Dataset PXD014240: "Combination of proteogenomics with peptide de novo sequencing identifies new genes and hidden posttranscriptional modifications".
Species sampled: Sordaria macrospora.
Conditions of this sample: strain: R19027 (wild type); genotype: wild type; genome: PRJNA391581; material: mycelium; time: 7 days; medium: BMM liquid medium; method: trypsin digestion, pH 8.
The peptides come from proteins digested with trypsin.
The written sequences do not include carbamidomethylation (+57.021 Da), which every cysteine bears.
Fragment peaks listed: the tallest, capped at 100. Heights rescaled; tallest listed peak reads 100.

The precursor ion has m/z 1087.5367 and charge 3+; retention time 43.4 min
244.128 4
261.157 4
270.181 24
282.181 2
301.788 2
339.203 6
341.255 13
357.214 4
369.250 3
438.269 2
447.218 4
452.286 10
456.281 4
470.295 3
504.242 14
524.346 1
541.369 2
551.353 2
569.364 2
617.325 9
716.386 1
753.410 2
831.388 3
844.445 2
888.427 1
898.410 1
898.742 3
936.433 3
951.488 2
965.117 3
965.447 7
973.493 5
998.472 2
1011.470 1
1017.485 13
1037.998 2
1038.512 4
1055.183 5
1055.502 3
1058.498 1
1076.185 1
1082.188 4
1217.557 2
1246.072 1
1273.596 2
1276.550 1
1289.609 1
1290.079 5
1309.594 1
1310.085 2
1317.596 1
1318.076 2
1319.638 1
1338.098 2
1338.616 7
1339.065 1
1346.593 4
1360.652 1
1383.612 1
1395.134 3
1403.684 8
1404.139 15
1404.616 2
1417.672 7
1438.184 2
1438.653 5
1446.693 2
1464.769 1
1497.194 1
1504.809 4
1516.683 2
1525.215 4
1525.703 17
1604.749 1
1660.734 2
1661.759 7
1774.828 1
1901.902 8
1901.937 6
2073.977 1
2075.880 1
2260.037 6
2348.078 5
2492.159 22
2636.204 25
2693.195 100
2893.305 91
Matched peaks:
- y3-NH3, 244.128
- y3, 261.157
- b3, 270.181
- a4, 341.255
- internal DKL, 357.214
- b4, 369.250
- b5-H2O, 438.269
- y5, 447.218
- b5, 456.281
- y6, 504.242
- a6, 541.369
- b6-H2O, 551.353
- b6, 569.364
- y7, 617.325
- y8, 716.386
- y9, 844.445
- y20^2, 951.488
- y10, 973.493
- y26^2, 1217.557
- y27^2, 1246.072
- y28^2, 1289.609
- y29-NH3^2, 1309.594
- y29-NH3^2+i, 1310.085
- y30-NH3^2, 1338.098
- y30^2, 1346.593
- y14, 1360.652
- y15, 1417.672
- y32-NH3^2, 1438.184
- y32^2, 1446.693
- y20, 1901.937
- y22, 2073.977
- y24, 2260.037
Candidate: VLGVSLGGSGSSGEGDKLGGEGSGKDEQVLGGEGGK (99%)
Modified residues: none; Molecular formula: C133H222N40O55; Monoisotopic mass: 3259.5804 Da; Error: +2.4 ppm; Share of listed intensity explained: 24%; Organism: Sordaria macrospora; Residues whose order the peaks leave open: V1-G3, G13-E14, G15-D16, K17-E21, S23-D26, G32-E33, G34-K36